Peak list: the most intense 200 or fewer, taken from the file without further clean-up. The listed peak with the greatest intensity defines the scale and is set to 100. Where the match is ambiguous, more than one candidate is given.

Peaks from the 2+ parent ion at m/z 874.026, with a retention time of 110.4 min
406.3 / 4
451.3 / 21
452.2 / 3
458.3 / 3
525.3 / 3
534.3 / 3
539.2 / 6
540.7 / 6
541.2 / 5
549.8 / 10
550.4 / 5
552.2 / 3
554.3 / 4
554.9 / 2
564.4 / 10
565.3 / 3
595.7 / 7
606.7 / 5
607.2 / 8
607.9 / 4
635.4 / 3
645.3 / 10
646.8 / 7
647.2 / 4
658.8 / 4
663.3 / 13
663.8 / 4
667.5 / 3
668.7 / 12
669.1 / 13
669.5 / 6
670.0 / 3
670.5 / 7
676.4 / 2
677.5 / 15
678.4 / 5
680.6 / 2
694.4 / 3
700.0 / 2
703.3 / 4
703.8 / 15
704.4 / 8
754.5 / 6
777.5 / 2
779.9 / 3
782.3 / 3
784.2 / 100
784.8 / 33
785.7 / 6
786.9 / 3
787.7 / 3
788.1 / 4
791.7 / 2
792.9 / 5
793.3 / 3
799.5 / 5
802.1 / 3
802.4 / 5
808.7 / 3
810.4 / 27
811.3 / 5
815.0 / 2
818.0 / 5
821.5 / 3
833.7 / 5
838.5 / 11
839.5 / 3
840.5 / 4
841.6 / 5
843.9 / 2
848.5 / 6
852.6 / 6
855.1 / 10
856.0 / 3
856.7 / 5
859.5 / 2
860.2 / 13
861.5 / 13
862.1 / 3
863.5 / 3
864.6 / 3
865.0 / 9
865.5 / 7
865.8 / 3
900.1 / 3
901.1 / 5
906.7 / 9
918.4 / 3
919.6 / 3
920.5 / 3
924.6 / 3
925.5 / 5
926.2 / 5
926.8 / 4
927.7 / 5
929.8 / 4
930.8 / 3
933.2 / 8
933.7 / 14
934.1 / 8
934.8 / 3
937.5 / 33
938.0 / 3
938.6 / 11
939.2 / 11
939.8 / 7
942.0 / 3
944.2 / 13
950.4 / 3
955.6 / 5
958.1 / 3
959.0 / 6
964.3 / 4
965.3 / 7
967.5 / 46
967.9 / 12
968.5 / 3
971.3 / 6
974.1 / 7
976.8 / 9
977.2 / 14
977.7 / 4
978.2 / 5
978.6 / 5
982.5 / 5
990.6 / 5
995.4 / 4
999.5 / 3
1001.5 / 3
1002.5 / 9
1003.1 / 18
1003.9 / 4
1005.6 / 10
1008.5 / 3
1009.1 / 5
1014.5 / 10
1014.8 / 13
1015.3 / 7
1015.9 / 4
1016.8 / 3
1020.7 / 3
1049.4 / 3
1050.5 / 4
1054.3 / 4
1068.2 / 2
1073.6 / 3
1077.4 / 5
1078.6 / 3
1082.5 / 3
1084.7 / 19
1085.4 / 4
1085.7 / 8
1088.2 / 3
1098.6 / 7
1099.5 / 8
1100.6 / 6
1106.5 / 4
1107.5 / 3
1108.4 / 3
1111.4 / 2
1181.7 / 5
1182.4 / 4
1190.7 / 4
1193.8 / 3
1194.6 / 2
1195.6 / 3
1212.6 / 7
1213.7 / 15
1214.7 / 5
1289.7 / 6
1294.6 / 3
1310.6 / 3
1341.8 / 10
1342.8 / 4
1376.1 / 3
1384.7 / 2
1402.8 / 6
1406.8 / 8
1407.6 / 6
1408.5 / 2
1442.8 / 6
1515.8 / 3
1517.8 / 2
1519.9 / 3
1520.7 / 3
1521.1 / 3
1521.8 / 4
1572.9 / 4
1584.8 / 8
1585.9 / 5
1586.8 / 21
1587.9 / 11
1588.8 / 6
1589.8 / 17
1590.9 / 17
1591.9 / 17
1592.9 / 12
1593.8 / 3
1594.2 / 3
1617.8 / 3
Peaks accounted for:
- y4, 458.3
- y6, 670.5
- y9, 937.5
- y10, 1084.7
- y11, 1213.7
- y11^2, 607.2
- y12, 1341.8
- b1, 406.3
- b2, 534.3
- b3, 663.3
- b4, 810.4
- b8, 1190.7
- b9, 1289.7
- b10, 1402.8
- b11, 1515.8
- b12, 1572.9
- b3-H2O, 645.3
- p-H2O^2, 865.0
- b4 13C, 811.3
- y11 13C, 1214.7
- y12 13C, 1342.8
Matches:
1. (tmtpro)-TQEFPGILVLIGR (90%)
PTMs: a TMTpro tag on the N-terminus | Calculated mass: 1746.0364 Da | Neutral mass: 1746.037 Da | Residues the ladder does not order: P5-I7

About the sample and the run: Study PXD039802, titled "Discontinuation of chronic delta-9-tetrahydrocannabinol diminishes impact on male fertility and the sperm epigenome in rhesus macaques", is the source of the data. Sample species: Macaca mulatta. Adult male rhesus macaques consumed daily THC edibles with stepwise dose increases, then stopped THC; each animal served as its own control. Seminal fluid was sampled before THC, at moderate and heavy THC doses, and after discontinuation, and compared by TMT quantitative proteomics. Experimental condition: run type: fraction series; material: seminal fluid; mixed conditions: pre-THC, moderate THC, heavy THC and post-discontinuation samples plus pooled reference. Proteolytic enzyme: trypsin. Analysis was carried out on Orbitrap Fusion. MS2 resolution: low (0.5 m/z tolerance).